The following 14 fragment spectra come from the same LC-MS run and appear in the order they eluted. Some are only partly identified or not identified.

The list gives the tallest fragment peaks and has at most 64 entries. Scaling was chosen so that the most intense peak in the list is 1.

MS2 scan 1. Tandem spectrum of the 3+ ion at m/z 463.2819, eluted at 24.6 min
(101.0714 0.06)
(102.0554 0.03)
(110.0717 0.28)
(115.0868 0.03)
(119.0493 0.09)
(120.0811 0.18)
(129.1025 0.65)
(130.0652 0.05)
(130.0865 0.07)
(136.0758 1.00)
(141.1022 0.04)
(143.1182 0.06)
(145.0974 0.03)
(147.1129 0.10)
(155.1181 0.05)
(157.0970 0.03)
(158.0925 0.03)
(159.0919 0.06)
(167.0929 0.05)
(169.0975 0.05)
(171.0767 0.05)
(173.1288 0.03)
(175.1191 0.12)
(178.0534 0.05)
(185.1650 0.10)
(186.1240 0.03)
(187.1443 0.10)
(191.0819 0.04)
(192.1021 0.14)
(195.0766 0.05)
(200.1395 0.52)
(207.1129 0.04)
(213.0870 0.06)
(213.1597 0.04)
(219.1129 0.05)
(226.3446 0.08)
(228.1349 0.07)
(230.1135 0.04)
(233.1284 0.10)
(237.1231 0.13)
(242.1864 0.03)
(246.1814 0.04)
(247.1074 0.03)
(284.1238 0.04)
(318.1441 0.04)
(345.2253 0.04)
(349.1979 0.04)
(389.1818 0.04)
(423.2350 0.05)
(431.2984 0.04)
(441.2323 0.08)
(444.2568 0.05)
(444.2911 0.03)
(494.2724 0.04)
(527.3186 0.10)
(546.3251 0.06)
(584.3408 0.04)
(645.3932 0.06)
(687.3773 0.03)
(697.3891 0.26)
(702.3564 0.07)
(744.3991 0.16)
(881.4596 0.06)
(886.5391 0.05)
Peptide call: LKPYGALVDK(+57.02)VK (more likely than not, 70%); else something else (less likely, 30%)
Fragment annotation:
  136.0758 Imm-Y
  129.1025 y1-H2O
  147.1129 y1
  130.0865 y1-NH3
  546.3251 y4
  645.3932 y5
  886.5391 y8
  246.1814 y2
  389.1818 int(PYGA)
  431.2984 y3
  318.1441 int(PYG)
  242.1864 b2

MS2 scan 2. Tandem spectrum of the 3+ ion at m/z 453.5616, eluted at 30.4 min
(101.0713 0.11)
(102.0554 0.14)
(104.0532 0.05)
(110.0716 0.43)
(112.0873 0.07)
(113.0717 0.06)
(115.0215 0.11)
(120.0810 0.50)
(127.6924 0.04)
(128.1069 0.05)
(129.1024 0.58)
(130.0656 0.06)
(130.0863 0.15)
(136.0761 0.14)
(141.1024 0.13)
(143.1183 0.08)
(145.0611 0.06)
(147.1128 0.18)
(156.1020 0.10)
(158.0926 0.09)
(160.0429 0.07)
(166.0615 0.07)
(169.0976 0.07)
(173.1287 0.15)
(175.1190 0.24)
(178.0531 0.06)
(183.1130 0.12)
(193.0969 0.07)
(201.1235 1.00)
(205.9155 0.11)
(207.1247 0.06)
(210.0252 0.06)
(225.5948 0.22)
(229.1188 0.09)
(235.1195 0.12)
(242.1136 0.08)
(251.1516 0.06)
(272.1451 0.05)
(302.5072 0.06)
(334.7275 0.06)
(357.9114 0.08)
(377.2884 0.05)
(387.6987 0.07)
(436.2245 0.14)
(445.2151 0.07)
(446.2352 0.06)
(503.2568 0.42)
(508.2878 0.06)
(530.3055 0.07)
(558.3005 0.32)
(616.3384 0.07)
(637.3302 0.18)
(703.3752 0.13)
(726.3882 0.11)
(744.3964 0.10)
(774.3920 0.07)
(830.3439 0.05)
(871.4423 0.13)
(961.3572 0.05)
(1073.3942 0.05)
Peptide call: DIASTPHE(+57.02)LYR (about even, 40%); else something else (about even, 60%)
Fragment annotation:
  201.1235 a2
  110.0716 Imm-H
  175.1190 y1
  637.3302 y4
  436.2245 y6^2
  136.0761 Imm-Y
  871.4423 y6
  158.0926 y1-NH3
  229.1188 b2
  112.0873 Imm-R-NH3
  387.6987 y5^2
  774.3920 y5

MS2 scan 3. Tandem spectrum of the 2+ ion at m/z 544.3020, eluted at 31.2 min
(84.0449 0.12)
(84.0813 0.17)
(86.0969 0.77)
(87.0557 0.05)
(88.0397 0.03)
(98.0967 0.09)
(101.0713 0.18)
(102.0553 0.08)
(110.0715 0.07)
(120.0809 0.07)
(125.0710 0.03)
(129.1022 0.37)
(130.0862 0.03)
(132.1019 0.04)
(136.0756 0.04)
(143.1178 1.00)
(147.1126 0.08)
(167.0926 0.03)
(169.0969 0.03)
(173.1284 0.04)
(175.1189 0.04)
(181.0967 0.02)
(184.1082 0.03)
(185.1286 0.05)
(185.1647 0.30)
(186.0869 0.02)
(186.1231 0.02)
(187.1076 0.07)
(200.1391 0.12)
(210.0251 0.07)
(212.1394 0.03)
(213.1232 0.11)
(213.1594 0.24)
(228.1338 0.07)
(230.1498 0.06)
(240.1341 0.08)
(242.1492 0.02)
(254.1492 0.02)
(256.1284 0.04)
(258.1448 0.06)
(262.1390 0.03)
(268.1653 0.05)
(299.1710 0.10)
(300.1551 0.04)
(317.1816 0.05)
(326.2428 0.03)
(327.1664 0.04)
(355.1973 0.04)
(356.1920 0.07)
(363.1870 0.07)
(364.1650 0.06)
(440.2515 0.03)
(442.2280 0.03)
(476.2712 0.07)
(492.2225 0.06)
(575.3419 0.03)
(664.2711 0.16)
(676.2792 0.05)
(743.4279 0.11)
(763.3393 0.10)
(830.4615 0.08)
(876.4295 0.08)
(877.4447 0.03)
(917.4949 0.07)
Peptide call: (+57.02)-LSSPAVITDK (highly likely, 90%)
Bond coverage: 9 of 9
Order not fixed by the main ion series: none
Fragment annotation:
  143.1178 a1
  86.0969 Imm-L/I
  129.1022 y1-H2O
  185.1647 int(VI-CO)
  213.1594 int(VI)
  84.0813 Imm-K-NH3
  743.4279 y7
  830.4615 y8
  240.1341 b2-H2O
  147.1126 y1
  917.4949 y9
  363.1870 y3
  476.2712 y4
  258.1448 b2
  230.1498 a2
  317.1816 a3
  268.1653 int(PAV)
  355.1973 int(SPAV)
  327.1664 b3-H2O
  256.1284 int(SPA)
  169.0969 int(PA)
  130.0862 y1-NH3
  575.3419 y5
  88.0397 Imm-D
  442.2280 b4
  262.1390 y2

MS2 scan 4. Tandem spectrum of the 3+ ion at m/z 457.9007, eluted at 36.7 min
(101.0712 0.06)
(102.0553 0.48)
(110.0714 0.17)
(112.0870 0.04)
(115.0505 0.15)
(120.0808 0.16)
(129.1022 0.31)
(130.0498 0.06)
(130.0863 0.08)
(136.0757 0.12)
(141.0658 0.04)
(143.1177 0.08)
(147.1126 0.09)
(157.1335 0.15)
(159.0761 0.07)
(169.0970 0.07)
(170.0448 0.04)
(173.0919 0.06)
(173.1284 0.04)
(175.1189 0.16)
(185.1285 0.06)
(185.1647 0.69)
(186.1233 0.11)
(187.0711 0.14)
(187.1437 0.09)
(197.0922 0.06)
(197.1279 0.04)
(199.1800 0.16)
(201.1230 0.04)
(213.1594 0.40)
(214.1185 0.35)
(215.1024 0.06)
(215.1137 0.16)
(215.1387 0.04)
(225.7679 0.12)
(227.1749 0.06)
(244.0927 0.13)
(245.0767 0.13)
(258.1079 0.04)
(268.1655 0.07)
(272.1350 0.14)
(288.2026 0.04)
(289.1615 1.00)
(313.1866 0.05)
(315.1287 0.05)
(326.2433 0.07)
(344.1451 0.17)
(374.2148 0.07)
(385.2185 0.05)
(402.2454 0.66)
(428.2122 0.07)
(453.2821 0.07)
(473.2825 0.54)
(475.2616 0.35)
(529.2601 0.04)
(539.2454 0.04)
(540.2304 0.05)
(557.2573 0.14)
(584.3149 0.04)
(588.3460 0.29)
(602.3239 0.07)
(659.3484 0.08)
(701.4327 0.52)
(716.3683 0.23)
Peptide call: no confident match

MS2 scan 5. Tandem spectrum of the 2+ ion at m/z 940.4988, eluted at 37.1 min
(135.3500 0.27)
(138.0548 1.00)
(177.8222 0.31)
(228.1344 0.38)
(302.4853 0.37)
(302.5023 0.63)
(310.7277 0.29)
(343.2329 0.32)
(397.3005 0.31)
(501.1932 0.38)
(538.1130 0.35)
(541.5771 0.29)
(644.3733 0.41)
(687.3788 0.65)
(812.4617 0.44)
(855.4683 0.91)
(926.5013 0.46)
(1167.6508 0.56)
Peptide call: INQEEVGLAAPAPTARN(+0.98)K (more likely than not, 80%); else something else (less likely, 20%)
Fragment annotation:
  855.4683 y8
  687.3788 y6
  1167.6508 y12
  926.5013 y9
  228.1344 b2
  501.1932 int(NQEE)

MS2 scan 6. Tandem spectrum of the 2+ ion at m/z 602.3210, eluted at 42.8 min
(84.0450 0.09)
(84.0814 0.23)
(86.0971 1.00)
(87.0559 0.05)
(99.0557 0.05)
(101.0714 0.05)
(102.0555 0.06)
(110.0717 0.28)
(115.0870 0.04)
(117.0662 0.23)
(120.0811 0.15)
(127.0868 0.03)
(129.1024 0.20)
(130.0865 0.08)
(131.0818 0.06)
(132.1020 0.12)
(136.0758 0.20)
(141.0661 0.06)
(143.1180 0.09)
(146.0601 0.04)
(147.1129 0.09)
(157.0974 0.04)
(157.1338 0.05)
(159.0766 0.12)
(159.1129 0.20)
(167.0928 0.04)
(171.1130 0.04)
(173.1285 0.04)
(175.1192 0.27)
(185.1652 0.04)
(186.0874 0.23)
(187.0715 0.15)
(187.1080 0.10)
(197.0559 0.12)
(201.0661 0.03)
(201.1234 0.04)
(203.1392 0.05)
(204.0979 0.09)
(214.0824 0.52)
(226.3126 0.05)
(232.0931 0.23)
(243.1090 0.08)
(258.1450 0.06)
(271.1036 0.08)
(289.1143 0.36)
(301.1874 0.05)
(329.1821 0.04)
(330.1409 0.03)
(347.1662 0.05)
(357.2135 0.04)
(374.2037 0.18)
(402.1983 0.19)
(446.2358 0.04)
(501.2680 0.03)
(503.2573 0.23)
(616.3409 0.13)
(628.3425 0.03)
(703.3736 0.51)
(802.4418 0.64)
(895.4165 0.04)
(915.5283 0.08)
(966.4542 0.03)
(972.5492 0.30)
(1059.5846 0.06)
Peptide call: (+57.02)-SSGIVSLGVGDR (highly likely, 90%)
Bond coverage: 10 of 11
Order not fixed by the main ion series: G10-D11
Fragment annotation:
  86.0971 Imm-L/I
  802.4418 y8
  214.0824 b2-H2O
  703.3736 y7
  289.1143 b3
  972.5492 y10
  175.1192 y1
  232.0931 b2
  117.0662 a1
  503.2573 y5
  129.1024 int(GV-CO)
  159.1129 int(VS-CO)
  402.1983 b4
  374.2037 a4
  616.3409 y6
  187.1080 int(VS)
  204.0979 a2
  143.1180 int(GI-CO)
  915.5283 y9
  271.1036 b3-H2O
  258.1450 int(SGI)
  1059.5846 y11
  347.1662 y3
  171.1130 int(GI)
  357.2135 int(SGIV)
  446.2358 y4
  157.0974 int(GV)
  173.1285 int(SL-CO)
  201.1234 int(SL)
  330.1409 y3-NH3
  501.2680 b5

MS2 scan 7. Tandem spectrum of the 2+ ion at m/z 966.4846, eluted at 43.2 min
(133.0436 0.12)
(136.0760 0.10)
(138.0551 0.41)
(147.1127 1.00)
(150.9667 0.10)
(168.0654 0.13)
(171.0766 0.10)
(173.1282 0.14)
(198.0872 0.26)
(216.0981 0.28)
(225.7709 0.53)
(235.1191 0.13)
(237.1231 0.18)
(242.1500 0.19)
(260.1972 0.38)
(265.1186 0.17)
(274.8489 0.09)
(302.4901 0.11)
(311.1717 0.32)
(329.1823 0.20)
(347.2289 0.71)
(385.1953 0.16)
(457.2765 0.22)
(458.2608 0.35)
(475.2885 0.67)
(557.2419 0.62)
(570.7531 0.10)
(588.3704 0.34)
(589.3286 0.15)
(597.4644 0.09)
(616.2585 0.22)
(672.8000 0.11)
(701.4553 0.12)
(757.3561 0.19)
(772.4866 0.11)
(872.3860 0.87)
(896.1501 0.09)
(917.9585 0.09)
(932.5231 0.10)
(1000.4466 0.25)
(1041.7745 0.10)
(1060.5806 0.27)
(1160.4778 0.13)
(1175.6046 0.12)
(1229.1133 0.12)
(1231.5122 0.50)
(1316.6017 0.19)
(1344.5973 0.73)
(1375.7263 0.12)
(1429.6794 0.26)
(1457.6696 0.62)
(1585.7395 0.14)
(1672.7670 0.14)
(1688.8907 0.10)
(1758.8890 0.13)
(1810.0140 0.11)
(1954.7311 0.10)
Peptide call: (+57.02)-GNRGDSIDQC(+57.02)ALIQSIK (more likely than not, 70%); else something else (less likely, 30%)
Fragment annotation:
  147.1127 y1
  872.3860 b8
  1344.5973 b12
  347.2289 y3
  475.2885 y4
  557.2419 b5
  1457.6696 b13
  1231.5122 b11
  260.1972 y2
  458.2608 y4-NH3
  588.3704 y5
  311.1717 int(IQS-H2O)
  216.0981 int(QS)
  1060.5806 y9
  198.0872 int(QS-H2O)
  1429.6794 a13
  1000.4466 b9
  616.2585 b11^2
  457.2765 y4-H2O
  329.1823 int(IQS)
  242.1500 int(IQ)
  757.3561 b7
  1316.6017 a12
  385.1953 b3
  1672.7670 b15
  1585.7395 b14
  1160.4778 b10
  133.0436 Imm-C(cam)
  1375.7263 y12
  1175.6046 y10
  701.4553 y6
  772.4866 y7
  672.8000 b12^2
  932.5231 y8

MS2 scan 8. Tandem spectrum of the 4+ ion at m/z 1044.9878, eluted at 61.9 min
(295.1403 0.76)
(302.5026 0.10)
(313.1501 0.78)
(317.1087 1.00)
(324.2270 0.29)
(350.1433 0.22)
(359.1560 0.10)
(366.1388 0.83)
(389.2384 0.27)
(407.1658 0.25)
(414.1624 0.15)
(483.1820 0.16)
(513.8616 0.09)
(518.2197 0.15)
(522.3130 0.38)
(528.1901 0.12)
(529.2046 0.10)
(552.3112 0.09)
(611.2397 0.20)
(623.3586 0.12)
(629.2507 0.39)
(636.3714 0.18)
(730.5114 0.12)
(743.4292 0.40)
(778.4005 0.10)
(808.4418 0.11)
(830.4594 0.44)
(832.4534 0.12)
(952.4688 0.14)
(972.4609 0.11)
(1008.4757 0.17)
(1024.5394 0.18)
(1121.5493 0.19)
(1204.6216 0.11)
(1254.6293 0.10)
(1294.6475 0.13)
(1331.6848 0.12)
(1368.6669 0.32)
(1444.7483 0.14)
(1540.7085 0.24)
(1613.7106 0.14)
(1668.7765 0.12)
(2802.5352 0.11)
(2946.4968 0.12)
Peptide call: (+57.02)-SGDPSQPLLPQHSSLETQLFC(+57.02)EQGDGGTEGHSPSGILEK (about even, 40%); else something else (about even, 60%)
Fragment annotation:
  317.1087 b3
  313.1501 int(PSQ)
  295.1403 int(PSQ-H2O)
  830.4594 y8
  743.4292 y7
  629.2507 b6
  1368.6669 y14
  324.2270 int(PLL)
  389.2384 y3
  1540.7085 y16
  611.2397 b6-H2O
  1024.5394 y10
  636.3714 int(PSQPLL)
  483.1820 b5-H2O
  414.1624 b4
  952.4688 b9
  1668.7765 y17
  359.1560 int(ETQ)
  1254.6293 y12

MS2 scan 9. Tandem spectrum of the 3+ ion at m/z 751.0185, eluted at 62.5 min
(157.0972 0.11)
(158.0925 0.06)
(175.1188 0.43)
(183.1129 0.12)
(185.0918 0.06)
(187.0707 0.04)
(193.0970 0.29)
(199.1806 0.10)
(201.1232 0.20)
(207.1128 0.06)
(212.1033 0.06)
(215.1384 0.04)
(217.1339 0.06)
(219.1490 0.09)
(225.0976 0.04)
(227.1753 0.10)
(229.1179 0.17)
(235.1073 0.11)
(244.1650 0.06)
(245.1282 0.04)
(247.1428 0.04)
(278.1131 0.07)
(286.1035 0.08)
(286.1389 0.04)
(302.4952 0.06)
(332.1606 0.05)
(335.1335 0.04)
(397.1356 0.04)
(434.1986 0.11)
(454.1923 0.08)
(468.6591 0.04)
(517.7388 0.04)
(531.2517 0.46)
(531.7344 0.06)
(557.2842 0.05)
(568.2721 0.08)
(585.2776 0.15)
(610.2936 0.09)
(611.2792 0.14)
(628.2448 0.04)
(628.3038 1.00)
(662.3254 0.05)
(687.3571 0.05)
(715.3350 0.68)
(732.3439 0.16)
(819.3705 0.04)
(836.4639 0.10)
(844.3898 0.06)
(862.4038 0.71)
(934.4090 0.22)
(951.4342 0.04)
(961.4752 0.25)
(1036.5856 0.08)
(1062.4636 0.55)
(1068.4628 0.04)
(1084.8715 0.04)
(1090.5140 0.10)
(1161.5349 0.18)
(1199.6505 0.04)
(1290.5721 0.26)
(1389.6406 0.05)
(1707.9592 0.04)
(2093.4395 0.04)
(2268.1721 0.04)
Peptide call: (+57.02)-YGGLHFSDQVEVFSPPGSDR (more likely than not, 70%); else something else (less likely, 30%)
Fragment annotation:
  628.3038 y6
  862.4038 y8
  715.3350 y7
  1062.4636 b9
  531.2517 y5
  175.1188 y1
  193.0970 a1
  1290.5721 b11
  961.4752 y9
  934.4090 b8
  201.1232 int(VE-CO)
  1161.5349 b10
  229.1179 int(VE)
  732.3439 b6
  585.2776 b5
  611.2792 y6-NH3
  235.1073 int(FS)
  157.0972 int(SP-CO)
  434.1986 y4
  1090.5140 y10
  610.2936 y6-H2O
  219.1490 int(VF-CO)
  454.1923 int(PPGSD)
  278.1131 b2
  207.1128 int(FS-CO)
  531.7344 b9^2
  185.0918 int(SP)
  158.0925 y1-NH3
  844.3898 y8-H2O
  332.1606 int(FSP)
  557.2842 a5
  1389.6406 b12
  819.3705 b7
  335.1335 b3
  247.1428 int(VF)

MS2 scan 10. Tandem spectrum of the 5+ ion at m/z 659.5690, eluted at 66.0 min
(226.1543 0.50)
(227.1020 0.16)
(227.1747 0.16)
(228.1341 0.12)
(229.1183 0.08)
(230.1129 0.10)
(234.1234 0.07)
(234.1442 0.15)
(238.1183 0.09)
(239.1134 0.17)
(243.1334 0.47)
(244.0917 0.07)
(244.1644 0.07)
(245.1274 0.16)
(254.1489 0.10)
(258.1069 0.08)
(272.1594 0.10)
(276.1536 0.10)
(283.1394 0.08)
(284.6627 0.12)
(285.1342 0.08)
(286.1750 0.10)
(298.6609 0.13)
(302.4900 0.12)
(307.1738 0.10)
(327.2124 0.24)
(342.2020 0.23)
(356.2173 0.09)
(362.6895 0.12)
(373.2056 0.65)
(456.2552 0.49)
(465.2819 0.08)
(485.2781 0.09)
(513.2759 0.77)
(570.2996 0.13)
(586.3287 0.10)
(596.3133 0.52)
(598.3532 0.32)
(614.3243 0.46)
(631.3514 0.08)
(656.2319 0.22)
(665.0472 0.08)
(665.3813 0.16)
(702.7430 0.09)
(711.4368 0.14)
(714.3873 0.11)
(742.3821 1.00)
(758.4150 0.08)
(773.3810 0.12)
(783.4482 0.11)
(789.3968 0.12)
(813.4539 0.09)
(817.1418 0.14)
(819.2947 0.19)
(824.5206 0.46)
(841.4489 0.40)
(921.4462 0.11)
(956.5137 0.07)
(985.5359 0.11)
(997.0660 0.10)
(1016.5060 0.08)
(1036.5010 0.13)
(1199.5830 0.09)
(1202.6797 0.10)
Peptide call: none found

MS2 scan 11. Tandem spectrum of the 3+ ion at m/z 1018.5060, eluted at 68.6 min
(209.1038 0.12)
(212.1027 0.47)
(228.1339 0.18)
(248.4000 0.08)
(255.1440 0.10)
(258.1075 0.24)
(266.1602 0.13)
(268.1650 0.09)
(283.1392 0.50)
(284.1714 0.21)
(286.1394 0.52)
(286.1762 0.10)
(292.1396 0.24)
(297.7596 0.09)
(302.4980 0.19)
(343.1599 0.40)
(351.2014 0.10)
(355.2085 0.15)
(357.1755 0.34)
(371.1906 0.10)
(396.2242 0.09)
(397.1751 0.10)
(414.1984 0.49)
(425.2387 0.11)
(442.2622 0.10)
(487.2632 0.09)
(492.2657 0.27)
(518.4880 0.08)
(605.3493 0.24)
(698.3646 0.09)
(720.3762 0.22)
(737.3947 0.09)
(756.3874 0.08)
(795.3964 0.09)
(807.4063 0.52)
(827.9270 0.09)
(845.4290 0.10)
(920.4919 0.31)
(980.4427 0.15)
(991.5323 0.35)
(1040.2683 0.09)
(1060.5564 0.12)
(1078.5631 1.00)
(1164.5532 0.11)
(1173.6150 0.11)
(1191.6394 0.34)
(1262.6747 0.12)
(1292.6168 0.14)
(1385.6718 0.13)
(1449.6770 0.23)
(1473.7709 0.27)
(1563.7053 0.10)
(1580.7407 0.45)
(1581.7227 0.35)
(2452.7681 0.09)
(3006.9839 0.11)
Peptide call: (+57.02)-VADALTNAVAHVDDMPNALSALSDLHAHK (less likely, 35%); else VADALTNAVAH(+57.02)VDDMPNALSALSDLHAHK (less likely, 25%); else VADALTNAVAHVD(+57.02)DMPNALSALSDLHAHK (less likely, 5%); else VADALTNAVAHVDD(+57.02)MPNALSALSDLHAHK (less likely, 5%); else something else (less likely, 30%)
The site of the modification is ambiguous.
Fragment annotation (best match):
  1078.5631 y10
  807.4063 y7
  283.1392 int(PNA)
  414.1984 b4
  212.1027 int(PN)
  1580.7407 b15
  343.1599 b3
  991.5323 y9
  1191.6394 y11
  920.4919 y8
  1473.7709 y14
  492.2657 y4
  605.3493 y5
  258.1075 int(ADA)
  1449.6770 b14
  720.3762 y6
  284.1714 y2
  228.1339 b2
  355.2085 y3
  266.1602 y2-H2O
  1385.6718 b27^2
  209.1038 int(AH)
  1060.5564 y10-H2O
  1262.6747 y12
  1173.6150 y11-H2O
  371.1906 int(ADAL)
  1563.7053 b15-NH3
  286.1762 int(ALT)
  487.2632 y9-H2O^2
  737.3947 y14^2
  268.1650 int(ALT-H2O)
  795.3964 b8-H2O
  396.2242 int(PNAL)

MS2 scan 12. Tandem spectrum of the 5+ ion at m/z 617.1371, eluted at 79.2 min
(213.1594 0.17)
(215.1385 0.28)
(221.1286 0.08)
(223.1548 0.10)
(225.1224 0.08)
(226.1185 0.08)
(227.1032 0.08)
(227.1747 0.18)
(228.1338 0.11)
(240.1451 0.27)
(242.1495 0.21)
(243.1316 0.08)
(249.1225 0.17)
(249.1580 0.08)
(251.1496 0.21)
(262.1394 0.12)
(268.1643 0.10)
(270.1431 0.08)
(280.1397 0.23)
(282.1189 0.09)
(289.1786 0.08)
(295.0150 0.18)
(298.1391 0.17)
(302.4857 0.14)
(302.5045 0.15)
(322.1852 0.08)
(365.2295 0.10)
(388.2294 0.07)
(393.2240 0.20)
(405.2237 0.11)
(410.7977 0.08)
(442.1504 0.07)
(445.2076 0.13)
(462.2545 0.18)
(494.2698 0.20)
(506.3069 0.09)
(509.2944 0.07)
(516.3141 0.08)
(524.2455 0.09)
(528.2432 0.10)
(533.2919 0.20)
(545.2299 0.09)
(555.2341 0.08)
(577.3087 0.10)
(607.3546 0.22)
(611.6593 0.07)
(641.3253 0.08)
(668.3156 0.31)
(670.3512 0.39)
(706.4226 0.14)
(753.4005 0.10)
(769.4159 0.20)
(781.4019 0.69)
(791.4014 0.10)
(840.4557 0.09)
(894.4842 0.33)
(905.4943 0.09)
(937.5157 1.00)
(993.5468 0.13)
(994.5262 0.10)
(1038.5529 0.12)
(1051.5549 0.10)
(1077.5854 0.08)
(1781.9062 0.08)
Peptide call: (+57.02)-LLSHC(+57.02)LLVTLAAHLPAEFTPAVHASLDK (about even, 40%); else LLSH(+57.02)C(+57.02)LLVTLAAHLPAEFTPAVHASLDK (less likely, 35%); else something else (less likely, 25%)
The site of the modification is ambiguous.
Fragment annotation (best match):
  937.5157 y9
  781.4019 b6
  670.3512 y6
  894.4842 b7
  668.3156 b5
  280.1397 int(AAH)
  769.4159 y7
  393.2240 int(LAAH)
  533.2919 y5
  462.2545 y4
  298.1391 int(PAE)
  445.2076 int(PAEF)
  993.5468 b8
  1038.5529 y10
  262.1394 y2
  405.2237 int(PAVH)
  994.5262 y19^2
  753.4005 a6
  268.1643 int(PAV)
  840.4557 y8
  322.1852 int(AHL)
  270.1431 int(TPA)

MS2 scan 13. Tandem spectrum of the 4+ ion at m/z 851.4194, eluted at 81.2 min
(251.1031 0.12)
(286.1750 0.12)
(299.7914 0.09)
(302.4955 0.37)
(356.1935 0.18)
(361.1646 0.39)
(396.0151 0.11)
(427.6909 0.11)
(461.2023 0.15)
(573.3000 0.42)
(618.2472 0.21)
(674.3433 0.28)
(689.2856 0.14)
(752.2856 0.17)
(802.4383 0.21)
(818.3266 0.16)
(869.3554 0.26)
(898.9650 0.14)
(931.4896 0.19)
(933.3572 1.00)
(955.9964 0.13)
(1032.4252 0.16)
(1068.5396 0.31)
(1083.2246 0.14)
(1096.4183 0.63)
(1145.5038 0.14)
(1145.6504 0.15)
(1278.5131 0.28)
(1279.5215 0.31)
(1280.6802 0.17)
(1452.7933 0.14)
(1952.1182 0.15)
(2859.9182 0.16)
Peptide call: (+57.02)-RM(+15.99)PC(+57.02)AEDYLSVVLNQLC(+57.02)VLHEKTPVSDR (about even, 40%); else something else (about even, 60%)
Fragment annotation:
  933.3572 b7
  1096.4183 b8
  573.3000 y5
  361.1646 b2
  1279.5215 b10-NH3
  1068.5396 y9
  674.3433 y6
  1278.5131 b10-H2O
  869.3554 b7-CH4SO
  802.4383 y7
  618.2472 b4
  931.4896 y8
  356.1935 int(LNQ)
  1280.6802 y11
  818.3266 b6
  1032.4252 b8-CH4SO
  689.2856 b5
  1145.5038 b9-CH4SO
  286.1750 int(SVV)

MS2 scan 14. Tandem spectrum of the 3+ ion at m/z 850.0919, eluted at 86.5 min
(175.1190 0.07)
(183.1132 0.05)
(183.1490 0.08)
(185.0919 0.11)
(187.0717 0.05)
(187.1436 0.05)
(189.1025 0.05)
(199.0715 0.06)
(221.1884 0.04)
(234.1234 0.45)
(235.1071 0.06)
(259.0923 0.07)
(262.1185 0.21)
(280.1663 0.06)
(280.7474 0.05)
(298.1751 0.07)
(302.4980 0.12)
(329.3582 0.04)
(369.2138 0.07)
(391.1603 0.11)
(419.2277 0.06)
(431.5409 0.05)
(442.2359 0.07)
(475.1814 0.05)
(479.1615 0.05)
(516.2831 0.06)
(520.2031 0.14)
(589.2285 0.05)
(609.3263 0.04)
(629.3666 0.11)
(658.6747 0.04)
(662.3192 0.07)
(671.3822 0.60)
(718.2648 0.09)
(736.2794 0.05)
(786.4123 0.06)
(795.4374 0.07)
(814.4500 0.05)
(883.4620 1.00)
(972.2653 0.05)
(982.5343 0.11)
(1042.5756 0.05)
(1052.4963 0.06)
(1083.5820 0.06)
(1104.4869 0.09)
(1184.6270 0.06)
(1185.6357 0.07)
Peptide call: (+57.02)-GFEESEPLTGFLTTVPDGPTQLR (more likely than not, 75%); else something else (less likely, 25%)
Fragment annotation:
  883.4620 y8
  671.3822 y6
  234.1234 a2
  262.1185 b2
  520.2031 b4
  982.5343 y9
  629.3666 int(PLTGFL)
  391.1603 b3
  1104.4869 b10
  718.2648 b6-H2O
  442.2359 y8^2
  369.2138 int(PLTG)
  259.0923 int(EE)
  175.1190 y1
  1185.6357 y11 M+1
  298.1751 int(TVP)
  1184.6270 y11
  786.4123 y7
  1083.5820 y10
  280.1663 int(TVP-H2O)
  516.2831 int(PLTGF)
  419.2277 int(LTGF)
  589.2285 b5-H2O
  736.2794 b6

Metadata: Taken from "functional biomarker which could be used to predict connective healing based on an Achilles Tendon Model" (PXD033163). Sample from Homo sapiens. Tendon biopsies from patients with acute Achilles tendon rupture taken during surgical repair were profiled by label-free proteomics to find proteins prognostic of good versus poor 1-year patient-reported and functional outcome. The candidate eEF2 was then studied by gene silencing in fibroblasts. Sample details: material: Achilles tendon biopsy; clinical group: acute Achilles tendon rupture; method: C18 nanoLC, Q Exactive HF, data-dependent HCD. Proteolytic enzyme: trypsin. Fragmentation technique: HCD.